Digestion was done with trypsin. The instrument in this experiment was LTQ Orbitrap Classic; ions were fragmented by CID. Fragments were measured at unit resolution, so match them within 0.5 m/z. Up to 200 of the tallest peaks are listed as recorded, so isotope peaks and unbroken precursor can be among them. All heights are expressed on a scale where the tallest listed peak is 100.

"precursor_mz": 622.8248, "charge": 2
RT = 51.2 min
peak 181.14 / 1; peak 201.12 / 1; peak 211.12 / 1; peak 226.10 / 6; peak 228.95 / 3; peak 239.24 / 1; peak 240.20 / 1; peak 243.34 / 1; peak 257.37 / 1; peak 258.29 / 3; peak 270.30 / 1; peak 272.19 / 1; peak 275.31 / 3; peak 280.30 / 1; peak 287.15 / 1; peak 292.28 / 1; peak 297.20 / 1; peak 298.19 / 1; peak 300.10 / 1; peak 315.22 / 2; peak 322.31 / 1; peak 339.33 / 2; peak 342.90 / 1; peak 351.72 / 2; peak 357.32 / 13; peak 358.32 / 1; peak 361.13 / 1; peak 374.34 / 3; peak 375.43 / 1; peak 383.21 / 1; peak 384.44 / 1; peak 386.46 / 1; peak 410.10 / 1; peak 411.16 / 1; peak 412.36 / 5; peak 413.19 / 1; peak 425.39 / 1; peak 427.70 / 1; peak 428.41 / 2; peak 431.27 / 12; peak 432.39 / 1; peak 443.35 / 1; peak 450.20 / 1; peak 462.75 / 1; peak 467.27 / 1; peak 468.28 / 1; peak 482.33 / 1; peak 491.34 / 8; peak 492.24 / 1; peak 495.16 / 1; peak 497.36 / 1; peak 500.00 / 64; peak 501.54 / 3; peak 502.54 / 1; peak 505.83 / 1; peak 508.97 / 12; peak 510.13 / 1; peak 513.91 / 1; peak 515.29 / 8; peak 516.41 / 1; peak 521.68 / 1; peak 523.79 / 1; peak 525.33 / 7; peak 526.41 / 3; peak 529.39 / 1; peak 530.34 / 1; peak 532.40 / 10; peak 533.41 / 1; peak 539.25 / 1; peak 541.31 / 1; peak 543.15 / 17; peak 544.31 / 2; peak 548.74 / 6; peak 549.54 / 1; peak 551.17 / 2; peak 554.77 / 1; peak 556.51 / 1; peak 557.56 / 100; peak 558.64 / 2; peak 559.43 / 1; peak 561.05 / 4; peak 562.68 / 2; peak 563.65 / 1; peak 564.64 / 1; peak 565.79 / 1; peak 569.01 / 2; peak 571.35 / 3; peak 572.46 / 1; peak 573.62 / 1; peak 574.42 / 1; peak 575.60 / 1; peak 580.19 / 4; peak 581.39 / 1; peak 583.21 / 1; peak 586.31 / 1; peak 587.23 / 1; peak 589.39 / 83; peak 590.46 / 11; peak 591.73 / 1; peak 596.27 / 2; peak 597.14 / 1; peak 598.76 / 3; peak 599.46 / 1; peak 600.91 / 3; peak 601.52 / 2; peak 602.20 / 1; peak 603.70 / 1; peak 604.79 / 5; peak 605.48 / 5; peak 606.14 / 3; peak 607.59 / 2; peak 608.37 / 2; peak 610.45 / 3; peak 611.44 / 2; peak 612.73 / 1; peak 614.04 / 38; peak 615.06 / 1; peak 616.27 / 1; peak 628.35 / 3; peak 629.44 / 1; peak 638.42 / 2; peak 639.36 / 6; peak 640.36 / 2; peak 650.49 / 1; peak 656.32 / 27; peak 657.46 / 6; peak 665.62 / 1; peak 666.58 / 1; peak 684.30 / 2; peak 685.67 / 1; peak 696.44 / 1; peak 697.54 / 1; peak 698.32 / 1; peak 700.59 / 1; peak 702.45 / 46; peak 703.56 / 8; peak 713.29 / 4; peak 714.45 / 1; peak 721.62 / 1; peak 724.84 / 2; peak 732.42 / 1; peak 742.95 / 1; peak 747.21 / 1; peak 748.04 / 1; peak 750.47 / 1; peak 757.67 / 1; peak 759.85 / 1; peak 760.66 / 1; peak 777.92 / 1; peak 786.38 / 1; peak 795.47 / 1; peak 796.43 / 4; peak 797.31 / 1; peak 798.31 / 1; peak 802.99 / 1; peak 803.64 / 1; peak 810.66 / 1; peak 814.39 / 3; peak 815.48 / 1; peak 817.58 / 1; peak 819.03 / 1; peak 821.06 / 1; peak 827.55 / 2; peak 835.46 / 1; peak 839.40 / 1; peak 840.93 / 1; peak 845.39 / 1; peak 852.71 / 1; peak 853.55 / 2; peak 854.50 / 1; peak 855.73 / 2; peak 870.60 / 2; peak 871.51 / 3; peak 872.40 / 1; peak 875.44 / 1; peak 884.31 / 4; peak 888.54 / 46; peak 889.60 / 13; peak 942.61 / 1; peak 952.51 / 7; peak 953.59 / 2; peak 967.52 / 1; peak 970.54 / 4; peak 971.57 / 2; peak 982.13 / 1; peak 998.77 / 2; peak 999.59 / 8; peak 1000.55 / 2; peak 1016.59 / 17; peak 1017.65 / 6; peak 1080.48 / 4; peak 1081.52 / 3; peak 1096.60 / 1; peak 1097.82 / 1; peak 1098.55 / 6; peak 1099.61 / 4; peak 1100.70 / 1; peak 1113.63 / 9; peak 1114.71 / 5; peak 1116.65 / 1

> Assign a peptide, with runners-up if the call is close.
MPQWLGTGVQK
Probability correct: 99%

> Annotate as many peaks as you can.
y2 = 275.31, y7^2 = 351.72, b3 or y3-NH3 = 357.32, y3 = 374.34, y3 iso1 = 375.43, y4 = 431.27, y4 iso1 = 432.39, y9-H2O^2 = 500.00, y9^2 = 508.97, a4 or y5-NH3 = 515.29, b4-H2O = 525.33, b4-H2O iso1 = 526.41, y5 = 532.40, y5 iso1 = 533.41, b4 = 543.15, b4 iso1 = 544.31, y10^2 = 557.56, y6-H2O = 571.35, y6-H2O iso1 = 572.46, y6 = 589.39, y6 iso1 = 590.46, prec-H2O^2 = 614.04, a5 = 628.35, b5-NH3 = 639.36, b5-NH3 iso1 = 640.36, b5 = 656.32, b5 iso1 = 657.46, y7 = 702.45, y7 iso1 = 703.56, b6 = 713.29, b6 iso1 = 714.45, b7-H2O = 796.43, b7-H2O iso1 = 797.31, b7 = 814.39, b7 iso1 = 815.48, b8-H2O = 853.55, b8-H2O iso1 = 854.50, y8 = 888.54, y8 iso1 = 889.60, b9-H2O = 952.51, b9-H2O iso1 = 953.59, b9 = 970.54, b9 iso1 = 971.57, y9-NH3 = 999.59, y9-NH3 iso1 = 1000.55, y9 = 1016.59, y9 iso1 = 1017.65, b10-H2O = 1080.48, b10 = 1098.55, b10 iso1 = 1099.61, y10 = 1113.63, y10 iso1 = 1114.71

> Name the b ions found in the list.
b4, b5, b6, b7, b9 and b10.

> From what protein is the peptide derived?
Cardiolipin synthase N-terminal domain-containing protein (BatF92_02300, A0A174VF89), residues 57 to 67; it is shared, with other genes numbering 1.